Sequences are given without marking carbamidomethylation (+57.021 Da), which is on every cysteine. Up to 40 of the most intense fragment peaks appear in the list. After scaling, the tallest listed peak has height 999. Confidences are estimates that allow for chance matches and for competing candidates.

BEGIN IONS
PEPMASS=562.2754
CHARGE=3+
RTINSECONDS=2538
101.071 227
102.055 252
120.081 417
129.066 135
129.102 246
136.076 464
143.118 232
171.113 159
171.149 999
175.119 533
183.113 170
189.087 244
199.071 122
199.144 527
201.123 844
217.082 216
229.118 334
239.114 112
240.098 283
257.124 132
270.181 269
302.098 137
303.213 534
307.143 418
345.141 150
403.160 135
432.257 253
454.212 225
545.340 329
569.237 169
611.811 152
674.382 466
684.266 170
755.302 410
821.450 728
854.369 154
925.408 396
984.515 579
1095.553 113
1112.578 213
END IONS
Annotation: 101.071 [immonium Q] | 102.055 [immonium E] | 120.081 [immonium F] | 136.076 [immonium Y] | 175.119 [y1] | 189.087 [int ES-28] | 199.071 [int ES-18] | 201.123 [a2] | 217.082 [int ES] | 229.118 [b2] | 257.124 [int QQ] | 303.213 [y2] | 345.141 [int SEQ] | 432.257 [y3] | 545.340 [y4] | 611.811 [y9-18^2] | 674.382 [y5] | 821.450 [y6] | 984.515 [y7] | 1095.553 [y8-17] | 1112.578 [y8]
Possible peptides:
1) VESEQQYFEIEKR	99%
Modified residues: none
Elemental formula: C74H113N19O26
Calculated monoisotopic mass: 1683.8104 Da
Cleavages seen: 9 of 12
Observed mass: 1683.804 Da
Stretches of unproven order: V1-E2, S3-Q5

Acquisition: This one is from Homo sapiens. Recorded for this sample: material: primary fibroblasts; treatment: untreated control; extract: nuclear protein fraction; method: LC-MS/MS Q Exactive, data-dependent, label-free. Peptides were produced with trypsin as the protease. MS2 fragmentation method: HCD.